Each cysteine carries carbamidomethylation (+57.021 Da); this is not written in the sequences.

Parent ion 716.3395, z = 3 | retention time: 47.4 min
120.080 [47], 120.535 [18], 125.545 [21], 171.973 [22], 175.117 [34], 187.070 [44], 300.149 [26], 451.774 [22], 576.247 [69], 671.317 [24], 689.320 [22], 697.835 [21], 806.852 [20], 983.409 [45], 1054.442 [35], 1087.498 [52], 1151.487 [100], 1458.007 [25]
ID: GELFGAGGPPLPAGNM(ox)LMMDR
Confidence in the match: 0.35
Alternatives: GELFGAGGPPLPAGNMLM(ox)MDR (0.35); GELFGAGGPPLPAGNMLMM(ox)DR (0.15)
The peaks do not settle the modification site.
Peak identities, assuming the first:
ion	m/z
y(1)	175.117
y(8)	983.409
y(9)	1054.442
y(10)	1151.487
y(10)²⁺	576.247
b(2)	187.070
b(3)	300.149
b(8)	689.320
y(10)-CH4SO	1087.498
b(8)-H2O	671.317
immonium F	120.080

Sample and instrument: For digestion, trypsin was used. These are HCD spectra acquired on Orbitrap Exploris 480.